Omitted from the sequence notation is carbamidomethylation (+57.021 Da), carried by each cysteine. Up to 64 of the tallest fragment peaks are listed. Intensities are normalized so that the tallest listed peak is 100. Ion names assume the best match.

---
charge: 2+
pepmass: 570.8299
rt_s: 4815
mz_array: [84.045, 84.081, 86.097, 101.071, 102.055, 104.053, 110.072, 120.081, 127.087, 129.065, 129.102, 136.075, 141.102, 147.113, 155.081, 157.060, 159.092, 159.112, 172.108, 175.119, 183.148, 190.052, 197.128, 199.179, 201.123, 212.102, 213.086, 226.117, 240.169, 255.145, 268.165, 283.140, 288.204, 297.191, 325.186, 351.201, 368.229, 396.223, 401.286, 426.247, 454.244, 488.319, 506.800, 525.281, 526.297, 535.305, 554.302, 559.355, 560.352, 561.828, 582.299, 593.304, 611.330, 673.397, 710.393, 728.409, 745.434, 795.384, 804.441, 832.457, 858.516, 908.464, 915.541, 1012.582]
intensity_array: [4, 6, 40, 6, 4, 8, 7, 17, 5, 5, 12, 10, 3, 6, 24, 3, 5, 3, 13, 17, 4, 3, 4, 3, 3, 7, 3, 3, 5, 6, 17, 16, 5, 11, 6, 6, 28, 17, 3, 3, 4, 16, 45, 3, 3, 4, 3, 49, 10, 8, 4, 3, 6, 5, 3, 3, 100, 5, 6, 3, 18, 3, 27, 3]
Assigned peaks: {"immonium L/I": 86.097, "a2": 101.071, "int GP-CO": 127.087, "b2": 129.065, "int GP": 155.081, "immonium W": 159.092, "y1": 175.119, "int SL": 201.123, "int GPG": 212.102, "b3": 226.117, "a4": 255.145, "int PGL": 268.165, "b4": 283.140, "y2": 288.204, "int GPGL": 325.186, "a5": 368.229, "b5": 396.223, "y3": 401.286, "int PGLW": 454.244, "y4": 488.319, "y9²⁺": 506.800, "int PGLWA": 525.281, "y10²⁺": 535.305, "y5": 559.355, "precursor-H2O²⁺": 561.828, "b6": 582.299, "y6-NH3": 728.409, "y6": 745.434, "y7": 858.516, "y8": 915.541, "y9": 1012.582}
Best candidate: AGPGLWASLIR
Estimated confidence: 0.99
Other possibilities: none
PTMs: none; Theoretical neutral mass: 1139.6451 Da; Error: +0.1 ppm; Matched intensity: 72%; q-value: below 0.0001; From protein: Splicing factor 3B subunit 3 (A0A7M6URF9)

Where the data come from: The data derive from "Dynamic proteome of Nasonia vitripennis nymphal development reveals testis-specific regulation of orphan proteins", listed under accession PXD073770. The specimen is from Nasonia vitripennis. Protease: trypsin. MS/MS acquired on Q Exactive HF.